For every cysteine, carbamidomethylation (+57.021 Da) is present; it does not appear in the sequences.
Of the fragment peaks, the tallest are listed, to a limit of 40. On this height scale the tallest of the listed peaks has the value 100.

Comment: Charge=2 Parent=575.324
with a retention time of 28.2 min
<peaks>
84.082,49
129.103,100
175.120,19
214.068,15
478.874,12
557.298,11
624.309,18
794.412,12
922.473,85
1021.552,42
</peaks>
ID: KVGAAVFTSNR (99%)
Molecular formula: C50H84N16O15 | Intensity explained: 62% | Bond coverage: 5 of 10 | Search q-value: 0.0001 | Residues whose order the peaks leave open: G3-A4, A5-V6, F7-N10
Marked peaks:
| m/z | ion |
|---|---|
| 84.082 | imm K-NH3 |
| 175.120 | y1+ |
| 624.309 | y5+ |
| 794.412 | y7+ |
| 922.473 | y9+ |
| 1021.552 | y10+ |

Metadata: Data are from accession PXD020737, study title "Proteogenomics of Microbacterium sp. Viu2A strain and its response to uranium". The sample was sourced from Microbacterium sp. Experimental condition: strain: Viu2A. Protease used: trypsin. Instrument | Q Exactive HF.